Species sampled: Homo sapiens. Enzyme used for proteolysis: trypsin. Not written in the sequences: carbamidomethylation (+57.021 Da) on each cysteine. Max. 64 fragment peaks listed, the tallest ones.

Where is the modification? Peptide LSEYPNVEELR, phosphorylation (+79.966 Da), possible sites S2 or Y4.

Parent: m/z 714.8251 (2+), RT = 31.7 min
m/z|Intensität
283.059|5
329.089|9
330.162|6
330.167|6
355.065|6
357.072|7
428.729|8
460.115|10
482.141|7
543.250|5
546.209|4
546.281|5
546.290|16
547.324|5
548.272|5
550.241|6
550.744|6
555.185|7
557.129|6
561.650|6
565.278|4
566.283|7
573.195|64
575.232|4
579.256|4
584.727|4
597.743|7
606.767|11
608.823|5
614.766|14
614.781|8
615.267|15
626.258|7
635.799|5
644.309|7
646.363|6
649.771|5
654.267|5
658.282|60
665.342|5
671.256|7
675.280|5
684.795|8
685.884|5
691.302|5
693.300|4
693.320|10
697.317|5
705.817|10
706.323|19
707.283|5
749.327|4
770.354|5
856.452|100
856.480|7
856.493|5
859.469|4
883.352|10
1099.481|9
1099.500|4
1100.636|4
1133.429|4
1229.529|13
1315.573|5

The observation of b3 at 330.167, y9^2 at 614.766 and y8 at 1099.481 is consistent with Y4 and inconsistent with S2. Y4 bears the modification, and the peptide is LSEY[+79.9663]PNVEELR.

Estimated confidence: 99%
Annotated peaks: y7 856.45, b4 573.20, y10^2 658.28, y4 546.29, y9^2 M+1 615.27, y9^2 614.77, b7 883.35, internal SEY[+79.9663] 460.12, precursor-H2O^2 705.82, y8 1099.48, y7^2 428.73, b4-H2O 555.19, y8^2 M+1 550.74, b3 330.17, y8^2 550.24, y10-NH3^2 649.77